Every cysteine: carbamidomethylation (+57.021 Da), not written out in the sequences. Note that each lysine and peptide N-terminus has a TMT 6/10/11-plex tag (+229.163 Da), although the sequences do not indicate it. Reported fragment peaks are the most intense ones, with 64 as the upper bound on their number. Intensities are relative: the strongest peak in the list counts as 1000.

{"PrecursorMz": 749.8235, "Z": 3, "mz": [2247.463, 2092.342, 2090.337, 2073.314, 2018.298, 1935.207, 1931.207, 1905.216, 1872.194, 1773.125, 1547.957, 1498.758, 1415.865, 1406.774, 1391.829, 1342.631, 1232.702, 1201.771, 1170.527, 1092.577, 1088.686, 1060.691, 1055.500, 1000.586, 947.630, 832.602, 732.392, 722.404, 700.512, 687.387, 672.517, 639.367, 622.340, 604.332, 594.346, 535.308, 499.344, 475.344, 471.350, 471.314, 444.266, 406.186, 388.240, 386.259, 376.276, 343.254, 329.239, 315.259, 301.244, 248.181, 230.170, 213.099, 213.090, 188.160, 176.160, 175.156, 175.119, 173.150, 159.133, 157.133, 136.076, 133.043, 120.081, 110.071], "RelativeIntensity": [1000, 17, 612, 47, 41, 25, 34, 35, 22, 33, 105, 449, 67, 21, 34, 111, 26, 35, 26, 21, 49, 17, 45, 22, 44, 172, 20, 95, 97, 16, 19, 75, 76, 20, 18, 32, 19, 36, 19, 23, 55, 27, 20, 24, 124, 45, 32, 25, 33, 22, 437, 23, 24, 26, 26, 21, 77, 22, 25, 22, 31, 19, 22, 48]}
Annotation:
- y1, 376.276
- y2, 475.344
- y3, 832.602
- y4, 947.630
- y10, 1547.957
- y11, 1905.216
- b1, 343.254
- b2, 700.512
- b6, 1088.686
- b7, 1201.771
- b9, 1415.865
- b10, 1773.125
- b11, 1872.194
- a1, 315.259
- a2, 672.517
- a6, 1060.691
- precursor, 2247.463
- immonium Y, 136.076
- whole tag, 230.170
Ranked matches:
1. LKPYGALVDKVK - 99%
Modified residues: only the fixed ones
Molecular formula: C95[13C]16H187N19[15N]4O24
Precursor mass error: -2.3 ppm
Share of listed intensity explained: 49%
Bond coverage: 8 of 11
From protein: Collagen alpha-1(VI) chain (COL6A1, P12109)
Measured neutral mass: 2246.449 Da

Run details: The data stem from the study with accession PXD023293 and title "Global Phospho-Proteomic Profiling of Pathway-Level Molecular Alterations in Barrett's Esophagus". Origin (species): Homo sapiens. Recorded for this sample: material: esophageal biopsy; multiplexed: Barrett's esophagus, paired adjacent normal and non-Barrett's control biopsies. Proteins were digested with trypsin. The mass spectrometer used for acquisition was Q Exactive HF-X. The software merged each recognised isotope cluster into one peak at charge 1.